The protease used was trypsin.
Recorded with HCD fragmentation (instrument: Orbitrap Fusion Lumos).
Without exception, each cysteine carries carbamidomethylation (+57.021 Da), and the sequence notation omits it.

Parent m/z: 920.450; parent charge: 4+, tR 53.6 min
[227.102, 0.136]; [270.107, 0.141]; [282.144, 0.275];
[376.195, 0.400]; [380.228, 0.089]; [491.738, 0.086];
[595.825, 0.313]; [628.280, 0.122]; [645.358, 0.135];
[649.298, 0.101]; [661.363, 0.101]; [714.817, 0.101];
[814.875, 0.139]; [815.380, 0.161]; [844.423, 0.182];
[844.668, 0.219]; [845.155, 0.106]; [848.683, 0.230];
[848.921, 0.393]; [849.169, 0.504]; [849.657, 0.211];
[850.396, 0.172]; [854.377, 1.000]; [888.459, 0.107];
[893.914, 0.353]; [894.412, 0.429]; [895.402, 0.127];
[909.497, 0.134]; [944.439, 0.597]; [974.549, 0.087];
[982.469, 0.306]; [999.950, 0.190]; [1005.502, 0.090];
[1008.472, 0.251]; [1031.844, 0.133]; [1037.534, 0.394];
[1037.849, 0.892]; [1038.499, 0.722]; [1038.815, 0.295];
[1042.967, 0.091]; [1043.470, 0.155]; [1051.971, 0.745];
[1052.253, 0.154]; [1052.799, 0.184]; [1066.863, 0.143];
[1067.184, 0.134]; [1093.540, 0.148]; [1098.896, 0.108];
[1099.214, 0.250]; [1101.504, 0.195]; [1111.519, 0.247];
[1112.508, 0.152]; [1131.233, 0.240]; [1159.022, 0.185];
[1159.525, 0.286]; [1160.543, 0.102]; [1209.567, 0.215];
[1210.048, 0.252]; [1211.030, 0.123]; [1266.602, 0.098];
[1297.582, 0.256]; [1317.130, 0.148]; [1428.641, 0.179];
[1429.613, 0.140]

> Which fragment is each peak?
mz,ion
227.10,int EP
270.11,b(3)-H2O
282.14,int PPS
376.20,y(4)
380.23,int PPGK
491.74,y(9)^2
628.28,y(6)
649.30,y(11)^2
714.82,y(12)^2
814.88,y(14)^2
815.38,y(14)^2 M+1
850.40,y(15)^2
854.38,y(8)
893.91,y(16)^2
894.41,y(16)^2 M+1
944.44,y(17)^2
982.47,y(9)
999.95,y(18)-NH3^2
1008.47,y(18)^2
1042.97,y(19)-H2O^2
1043.47,y(19)-NH3^2
1051.97,y(19)^2
1101.50,y(20)^2
1111.52,y(10)
1131.23,y(32)^3
1159.02,y(21)^2
1159.53,y(21)^2 M+1
1209.57,y(22)^2
1297.58,y(11)
1428.64,y(12)

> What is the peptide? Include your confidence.
ASEPPSPPGKVTLTDVSQTSASLMWEKPEHDGGSR (prob. 99%)

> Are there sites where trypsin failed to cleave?
Number missed: 1, directly after K10.

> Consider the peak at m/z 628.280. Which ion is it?
The peak at m/z 628.280 is the ion y(6), which here means the last 6 residues (HDGGSR), charge 1+.